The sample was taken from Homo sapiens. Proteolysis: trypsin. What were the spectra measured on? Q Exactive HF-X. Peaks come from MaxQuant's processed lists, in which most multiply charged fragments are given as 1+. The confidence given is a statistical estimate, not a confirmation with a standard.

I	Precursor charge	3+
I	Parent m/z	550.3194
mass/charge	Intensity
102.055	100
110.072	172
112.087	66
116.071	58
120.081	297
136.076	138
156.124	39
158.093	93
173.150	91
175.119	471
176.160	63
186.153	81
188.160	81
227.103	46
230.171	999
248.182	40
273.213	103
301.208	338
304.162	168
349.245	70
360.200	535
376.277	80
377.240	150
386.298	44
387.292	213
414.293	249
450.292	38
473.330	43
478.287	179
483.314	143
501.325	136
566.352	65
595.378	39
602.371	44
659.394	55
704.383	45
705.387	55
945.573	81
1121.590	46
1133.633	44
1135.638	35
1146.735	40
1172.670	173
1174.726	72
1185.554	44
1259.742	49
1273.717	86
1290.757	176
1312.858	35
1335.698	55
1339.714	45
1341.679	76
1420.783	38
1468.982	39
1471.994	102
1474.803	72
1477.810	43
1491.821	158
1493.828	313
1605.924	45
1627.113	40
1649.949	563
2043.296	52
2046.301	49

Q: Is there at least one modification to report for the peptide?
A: Yes, the peptide carries a TMT 6/10/11-plex tag on the N-terminus and a TMT 6/10/11-plex tag on K6.

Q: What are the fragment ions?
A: y1 +R (175.119) | y3 +GQ (360.200) | y6 +IK[TMT6plex]D (945.573) | b1 +[TMT6plex]-F (377.240) | b2 +T (478.287) | b4 +PE (704.383) | b6 +IK[TMT6plex] (1174.726) | y1-17 (158.093) | a1 (349.245) | a2 (450.292) | a6 (1146.735) | imm E (102.055) | imm R-17 (112.087) | imm F (120.081) | whole tag (230.171)

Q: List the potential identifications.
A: [TMT6plex]-FTPEIK[TMT6plex]DGQR
Confidence: 99%

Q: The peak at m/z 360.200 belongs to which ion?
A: m/z 360.200 is identified as y3, representing the last 3 residues (GQR), charge 1+.